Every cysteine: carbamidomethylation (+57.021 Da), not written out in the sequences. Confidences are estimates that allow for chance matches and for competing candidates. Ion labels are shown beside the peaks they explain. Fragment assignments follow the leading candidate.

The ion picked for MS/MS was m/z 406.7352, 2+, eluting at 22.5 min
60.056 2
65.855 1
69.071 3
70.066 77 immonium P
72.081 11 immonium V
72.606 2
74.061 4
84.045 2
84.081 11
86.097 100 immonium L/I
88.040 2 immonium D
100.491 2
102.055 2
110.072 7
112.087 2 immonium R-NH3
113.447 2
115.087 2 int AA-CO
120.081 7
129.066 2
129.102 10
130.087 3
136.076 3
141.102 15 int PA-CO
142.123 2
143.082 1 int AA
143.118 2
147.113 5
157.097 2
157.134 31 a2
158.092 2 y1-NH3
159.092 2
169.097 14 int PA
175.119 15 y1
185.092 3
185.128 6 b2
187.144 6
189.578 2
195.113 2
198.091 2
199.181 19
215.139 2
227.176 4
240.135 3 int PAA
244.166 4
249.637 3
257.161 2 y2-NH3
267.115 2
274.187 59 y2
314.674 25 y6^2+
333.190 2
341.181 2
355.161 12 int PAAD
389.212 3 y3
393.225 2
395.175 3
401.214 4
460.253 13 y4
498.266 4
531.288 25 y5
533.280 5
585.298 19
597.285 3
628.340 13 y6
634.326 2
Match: ALPAADVR (confident)
PTMs: none | Precursor error: +0.8 ppm | Intensity explained: 72% | Bonds covered: 6 of 7 | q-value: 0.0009 | Protein: Aspartyl aminopeptidase (M514_06075, A0A085NKB6) | Position in protein: 5-12 | Protein's organism: Trichuris suis | Stretches of unproven order: A1-L2

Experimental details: Organism of origin: Trichuris suis. The study characterises N-glycans of the porcine whipworm Trichuris suis and tests their recognition by lectins, C-reactive protein and infected pig sera using a natural glycan microarray. The deposited LC-MS/MS run is a proteomic identification of a selected SDS-PAGE gel band from worm material. The sample was digested using trypsin. The measurements were made on Q Exactive.